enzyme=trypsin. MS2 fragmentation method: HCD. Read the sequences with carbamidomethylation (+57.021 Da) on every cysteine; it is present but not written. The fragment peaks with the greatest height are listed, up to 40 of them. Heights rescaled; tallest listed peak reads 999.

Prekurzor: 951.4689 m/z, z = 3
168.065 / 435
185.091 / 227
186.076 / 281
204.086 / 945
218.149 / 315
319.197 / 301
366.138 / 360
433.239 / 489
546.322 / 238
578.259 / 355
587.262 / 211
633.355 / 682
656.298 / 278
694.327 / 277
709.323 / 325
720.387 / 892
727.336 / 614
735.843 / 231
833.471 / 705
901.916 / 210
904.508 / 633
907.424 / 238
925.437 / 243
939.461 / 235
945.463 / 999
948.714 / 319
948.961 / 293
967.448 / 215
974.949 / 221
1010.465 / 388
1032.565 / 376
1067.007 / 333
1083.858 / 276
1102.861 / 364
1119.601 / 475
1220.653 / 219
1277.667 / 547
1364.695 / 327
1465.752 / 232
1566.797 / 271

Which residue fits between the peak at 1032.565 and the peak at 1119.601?
With a residue mass of 87.032, serine (S) matches the gap of 87.036.

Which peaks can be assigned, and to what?
y2 +AK (218.149), y3 +T (319.197), y4 +N (433.239), y5 +L (546.322), y6 +S (633.355), y7 +S (720.387), y8 +L (833.471), y9 +A (904.508), y10 +Q (1032.565), y11 +S (1119.601), y12 +T (1220.653), y13 +G (1277.667), y14 +S (1364.695), y15 +T (1465.752), y16 +T (1566.797), b7 (656.298), b8 +A (727.336), b10 +PT (925.437), b12++ +M[Oxidation]T (587.262), b14++ +LT (694.327), b20++ (974.949), b21++ +A (1010.465), b22++ +L (1067.007), b8-H2O (709.323), b10-H2O (907.424), b12-H2O++ (578.259), b15-H2O++ (735.843), b19-H2O++ (901.916), prec-H2O+++ (945.463)

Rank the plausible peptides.
1. ATGSTHTAPTM[Oxidation]TLTTSGTSQALSSLNTAK, 99%

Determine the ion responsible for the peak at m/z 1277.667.
m/z 1277.667 is assigned as y13, that is, the last 13 residues (GTSQALSSLNTAK), charge 1+.

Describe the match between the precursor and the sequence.
Calculated m/z 951.4696 implies an error of -0.7 ppm.

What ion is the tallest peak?
At m/z 945.463 the ion is prec-H2O+++, which denotes the whole peptide after loss of water.

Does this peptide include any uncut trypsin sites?
Zero.